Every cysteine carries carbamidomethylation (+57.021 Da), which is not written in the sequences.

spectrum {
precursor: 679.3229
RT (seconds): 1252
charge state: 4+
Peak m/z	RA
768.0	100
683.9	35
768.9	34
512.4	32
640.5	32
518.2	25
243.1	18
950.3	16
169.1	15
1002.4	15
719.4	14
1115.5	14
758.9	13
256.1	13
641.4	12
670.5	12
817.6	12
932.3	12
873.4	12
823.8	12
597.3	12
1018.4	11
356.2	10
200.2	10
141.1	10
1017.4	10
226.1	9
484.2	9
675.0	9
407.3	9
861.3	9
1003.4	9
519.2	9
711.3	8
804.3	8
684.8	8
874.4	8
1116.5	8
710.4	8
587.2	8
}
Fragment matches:
y4: 518.2
y11++: 640.5
y12++: 683.9
y13++: 719.4
y14++: 768.0
y14+++: 512.4
b9: 950.3
y13-H2O++: 710.4
b8-H2O: 861.3
b9-H2O: 932.3
y15++ or y23+++: 817.6
y4 iso1: 519.2
Sequence: YTVVAESEAMVPASPATAHFHPNCK (90%)
Modifications: only the fixed ones; Chemical formula: C119H180N32O37S2; Precursor error: -0.1 ppm; Matched intensity: 48%; Bond coverage: 6 of 24; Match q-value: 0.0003; Taxon: Drosophila melanogaster; Measured neutral mass: 2713.262 Da; Stretches of unproven order: Y1-A9, M10-V11, P15-H21, P22-K25

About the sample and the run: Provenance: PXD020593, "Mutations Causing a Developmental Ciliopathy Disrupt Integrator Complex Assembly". Species listed for the study: Drosophila melanogaster and Homo sapiens. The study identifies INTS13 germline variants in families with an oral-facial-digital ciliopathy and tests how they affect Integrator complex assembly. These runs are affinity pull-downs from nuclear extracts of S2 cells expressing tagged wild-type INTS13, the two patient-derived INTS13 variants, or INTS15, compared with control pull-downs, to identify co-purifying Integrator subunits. Digest: trypsin. Spectra were acquired on Orbitrap Fusion. Fragment tolerance: 0.5 m/z.